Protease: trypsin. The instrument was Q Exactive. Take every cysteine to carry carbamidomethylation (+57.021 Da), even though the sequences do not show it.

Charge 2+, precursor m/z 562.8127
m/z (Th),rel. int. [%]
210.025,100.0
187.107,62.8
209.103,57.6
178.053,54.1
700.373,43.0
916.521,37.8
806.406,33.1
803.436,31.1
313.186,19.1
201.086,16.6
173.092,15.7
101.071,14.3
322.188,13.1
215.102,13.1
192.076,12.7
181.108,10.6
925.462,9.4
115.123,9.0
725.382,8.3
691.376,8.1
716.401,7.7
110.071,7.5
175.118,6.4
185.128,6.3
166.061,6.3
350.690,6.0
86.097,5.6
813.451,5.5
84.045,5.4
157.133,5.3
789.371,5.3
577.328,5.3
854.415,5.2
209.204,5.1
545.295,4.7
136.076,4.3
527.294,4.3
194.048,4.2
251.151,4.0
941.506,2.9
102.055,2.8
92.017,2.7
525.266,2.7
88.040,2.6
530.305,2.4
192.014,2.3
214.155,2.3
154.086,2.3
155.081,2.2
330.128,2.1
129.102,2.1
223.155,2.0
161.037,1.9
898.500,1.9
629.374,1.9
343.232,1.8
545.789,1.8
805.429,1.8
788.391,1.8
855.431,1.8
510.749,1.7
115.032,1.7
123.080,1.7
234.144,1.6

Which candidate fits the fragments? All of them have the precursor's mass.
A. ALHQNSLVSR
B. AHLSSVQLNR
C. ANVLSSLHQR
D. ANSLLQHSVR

Answer B: AHLSSVQLNR.

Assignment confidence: 99%
Ion assignments: 84.045 Q-NH3 immonium, 86.097 L/I immonium, 101.071 Q immonium, 110.071 H immonium, 175.118 y(1), 181.108 a(2), 209.103 b(2), 322.188 b(3), 527.294 y(9) 2+, 530.305 y(4), 629.374 y(5), 716.401 y(6), 803.436 y(7), 916.521 y(8)